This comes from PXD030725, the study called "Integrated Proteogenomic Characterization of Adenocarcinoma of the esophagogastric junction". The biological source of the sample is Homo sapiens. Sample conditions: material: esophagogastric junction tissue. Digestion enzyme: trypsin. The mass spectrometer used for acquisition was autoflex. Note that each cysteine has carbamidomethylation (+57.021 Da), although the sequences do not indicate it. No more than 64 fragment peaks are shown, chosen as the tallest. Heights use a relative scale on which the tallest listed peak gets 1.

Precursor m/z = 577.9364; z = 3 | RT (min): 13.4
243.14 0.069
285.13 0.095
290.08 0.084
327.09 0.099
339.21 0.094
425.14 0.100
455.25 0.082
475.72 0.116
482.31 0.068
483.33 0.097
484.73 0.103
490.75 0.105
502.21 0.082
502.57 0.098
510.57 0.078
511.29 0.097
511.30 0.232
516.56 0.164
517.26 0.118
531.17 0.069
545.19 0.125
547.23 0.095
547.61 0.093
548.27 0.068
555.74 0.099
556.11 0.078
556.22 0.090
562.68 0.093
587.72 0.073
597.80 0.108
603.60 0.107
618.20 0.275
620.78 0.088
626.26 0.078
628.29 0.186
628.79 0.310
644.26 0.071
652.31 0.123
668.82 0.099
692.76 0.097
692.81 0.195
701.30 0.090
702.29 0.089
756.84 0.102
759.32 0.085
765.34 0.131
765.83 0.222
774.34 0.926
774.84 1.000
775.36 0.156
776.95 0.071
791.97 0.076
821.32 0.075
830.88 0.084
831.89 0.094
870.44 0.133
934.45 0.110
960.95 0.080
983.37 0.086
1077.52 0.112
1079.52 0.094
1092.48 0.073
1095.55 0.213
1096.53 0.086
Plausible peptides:
1. AIYECPDKDEHLNK | firm
Modifications: only the fixed ones; Chemical formula: C74H114N20O26S; Monoisotopic mass: 1730.7934 Da; Mass error: -3.5 ppm; Share of listed intensity explained: 42%; From protein: Calpain-9 (CAPN9, O14815); Location: 421-434; Organism: Homo sapiens
Fragment annotation:
243.14 0.069 <?>
285.13 0.095 <?>
290.08 0.084 <?>
327.09 0.099 <?>
339.21 0.094 <?>
425.14 0.100 <?>
455.25 0.082 <?>
475.72 0.116 <?>
482.31 0.068 <?>
483.33 0.097 <?>
484.73 0.103 <?>
490.75 0.105 <y8-H2O 2+>
502.21 0.082 <?>
502.57 0.098 <?>
510.57 0.078 <?>
511.29 0.097 <?>
511.30 0.232 <y4>
516.56 0.164 <y12 3+>
517.26 0.118 <?>
531.17 0.069 <?>
545.19 0.125 <?>
547.23 0.095 <?>
547.61 0.093 <?>
548.27 0.068 <y9 2+>
555.74 0.099 <?>
556.11 0.078 <?>
556.22 0.090 <?>
562.68 0.093 <?>
587.72 0.073 <?>
597.80 0.108 <?>
603.60 0.107 <?>
618.20 0.275 <?>
620.78 0.088 <?>
626.26 0.078 <?>
628.29 0.186 <y10 2+>
628.79 0.310 <?>
644.26 0.071 <?>
652.31 0.123 <?>
668.82 0.099 <?>
692.76 0.097 <?>
692.81 0.195 <y11 2+>
701.30 0.090 <?>
702.29 0.089 <?>
756.84 0.102 <?>
759.32 0.085 <?>
765.34 0.131 <y12-H2O 2+>
765.83 0.222 <y12-NH3 2+>
774.34 0.926 <y12 2+>
774.84 1.000 <y12 2+ M+1>
775.36 0.156 <?>
776.95 0.071 <?>
791.97 0.076 <?>
821.32 0.075 <?>
830.88 0.084 <y13 2+>
831.89 0.094 <?>
870.44 0.133 <?>
934.45 0.110 <?>
960.95 0.080 <?>
983.37 0.086 <?>
1077.52 0.112 <y9-H2O>
1079.52 0.094 <?>
1092.48 0.073 <b9>
1095.55 0.213 <y9>
1096.53 0.086 <?>